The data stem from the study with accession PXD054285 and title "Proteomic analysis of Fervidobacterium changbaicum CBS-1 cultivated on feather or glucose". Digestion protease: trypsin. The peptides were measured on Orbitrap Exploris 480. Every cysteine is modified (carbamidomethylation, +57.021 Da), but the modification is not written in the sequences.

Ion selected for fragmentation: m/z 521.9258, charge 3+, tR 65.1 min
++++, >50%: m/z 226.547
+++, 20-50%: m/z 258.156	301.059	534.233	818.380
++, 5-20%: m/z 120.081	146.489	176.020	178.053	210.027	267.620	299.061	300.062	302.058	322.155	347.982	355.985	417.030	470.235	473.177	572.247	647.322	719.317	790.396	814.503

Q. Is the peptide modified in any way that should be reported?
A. Yes, modified as follows: oxidation on M12.

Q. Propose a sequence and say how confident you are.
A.
1) GYHDVFVVLPDM[+15.9949]R - 99%

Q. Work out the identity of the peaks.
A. 534.233 (y4), 818.380 (b7), 258.156 (y2-CH4SO), 120.081 (imm. F), 470.235 (y4-CH4SO), 719.317 (b6), 572.247 (b5), 267.620 (y4²⁺), 322.155 (y2), 647.322 (y5), 473.177 (b4)

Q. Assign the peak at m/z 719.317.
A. The peak at m/z 719.317 is assigned to b6, which represents the first 6 residues (GYHDVF), charge 1+.

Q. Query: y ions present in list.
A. y2, y4 and y5.

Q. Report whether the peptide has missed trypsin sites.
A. None were missed.